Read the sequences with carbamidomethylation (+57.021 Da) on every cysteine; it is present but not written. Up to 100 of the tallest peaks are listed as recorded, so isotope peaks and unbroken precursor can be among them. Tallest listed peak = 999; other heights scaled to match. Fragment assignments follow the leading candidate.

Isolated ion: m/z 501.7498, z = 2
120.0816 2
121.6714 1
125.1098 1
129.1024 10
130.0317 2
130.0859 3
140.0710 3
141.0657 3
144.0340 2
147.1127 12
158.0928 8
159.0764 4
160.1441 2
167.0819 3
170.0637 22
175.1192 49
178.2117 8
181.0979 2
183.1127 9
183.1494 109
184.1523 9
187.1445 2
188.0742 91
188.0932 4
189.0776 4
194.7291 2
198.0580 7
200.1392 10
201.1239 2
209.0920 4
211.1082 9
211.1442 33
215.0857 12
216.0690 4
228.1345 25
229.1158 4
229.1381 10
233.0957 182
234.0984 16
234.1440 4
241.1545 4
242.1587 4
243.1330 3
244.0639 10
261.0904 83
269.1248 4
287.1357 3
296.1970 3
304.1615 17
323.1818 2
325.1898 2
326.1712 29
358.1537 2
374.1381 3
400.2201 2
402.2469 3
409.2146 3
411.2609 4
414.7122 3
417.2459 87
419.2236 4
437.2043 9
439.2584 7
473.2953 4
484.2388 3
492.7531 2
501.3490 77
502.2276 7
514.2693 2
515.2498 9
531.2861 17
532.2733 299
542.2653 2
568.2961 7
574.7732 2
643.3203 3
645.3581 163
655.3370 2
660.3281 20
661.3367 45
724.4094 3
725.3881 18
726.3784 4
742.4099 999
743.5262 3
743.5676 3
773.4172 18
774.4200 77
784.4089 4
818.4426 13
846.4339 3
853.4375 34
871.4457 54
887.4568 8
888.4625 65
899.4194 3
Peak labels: 175.1192 y1 +R, 304.1615 y2 +E, 417.2459 y3 +I, 532.2733 y4 +D, 645.3581 y5 +I, 323.1818 y5++, 742.4099 y6 +P, 871.4457 y7 +E, 261.0904 b2 +ME, 158.0928 y1-NH3, 287.1357 y2-NH3, 400.2201 y3-NH3, 515.2498 y4-NH3, 725.3881 y6-NH3, 853.4375 y7-H2O, 233.0957 a2, 183.1494 int(PI-CO), 211.1442 int(PI), 243.1330 int(IE), 326.1712 int(PID), 439.2584 int(PIDI), 568.2961 int(PIDIE), 184.1523 int(PI-CO) M+1, 234.0984 a2 M+1
Candidates:
- MEPIDIER, probability 0.99
PTMs: none
Theoretical neutral mass: 1001.4852 Da
Explained intensity: 75%
Cleavages seen: 7 of 7
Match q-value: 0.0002
Measured neutral mass: 1001.485 Da
Residues whose order the peaks leave open: none

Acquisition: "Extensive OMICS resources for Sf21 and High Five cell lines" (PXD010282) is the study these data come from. Species listed for the study: Spodoptera frugiperda and Trichoplusia ni. Recorded for this sample: strain: High Five; material: cells; extract: tryptic peptides, high pH reversed-phase prefractionated; method: MaxQuant Andromeda peak list, HCD FTMS. Enzyme used for proteolysis: trypsin. The peak lists were processed by MaxQuant, which moves fragments of known charge to their 1+ m/z.